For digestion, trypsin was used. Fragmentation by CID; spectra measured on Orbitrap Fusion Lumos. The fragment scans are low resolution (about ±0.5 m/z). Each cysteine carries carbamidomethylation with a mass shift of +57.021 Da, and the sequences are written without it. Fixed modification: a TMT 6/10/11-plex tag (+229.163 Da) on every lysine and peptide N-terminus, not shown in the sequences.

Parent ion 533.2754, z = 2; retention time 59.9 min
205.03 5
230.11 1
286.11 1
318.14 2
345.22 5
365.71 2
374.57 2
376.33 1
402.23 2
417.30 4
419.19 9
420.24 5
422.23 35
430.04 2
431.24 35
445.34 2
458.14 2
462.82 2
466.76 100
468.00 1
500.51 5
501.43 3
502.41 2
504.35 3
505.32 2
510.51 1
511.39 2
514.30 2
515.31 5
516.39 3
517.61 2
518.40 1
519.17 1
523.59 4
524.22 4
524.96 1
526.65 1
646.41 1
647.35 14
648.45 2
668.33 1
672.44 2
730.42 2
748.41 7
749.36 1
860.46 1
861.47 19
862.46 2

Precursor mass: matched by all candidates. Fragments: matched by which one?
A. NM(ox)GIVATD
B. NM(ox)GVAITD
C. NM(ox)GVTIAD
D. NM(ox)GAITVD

Choice C, NM(ox)GVTIAD. The matched b and y ions number 1 for A, 3 for B, 7 for C and 1 for D.

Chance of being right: 99%
Assignments:
- y2, 205.03
- y3, 318.14
- y4, 419.19
- parent-18^2, 524.22
- b4, 647.35
- b4 isotope, 648.45
- b5-18, 730.42
- b5, 748.41
- b5 isotope, 749.36
- b6, 861.47
- b6 isotope, 862.46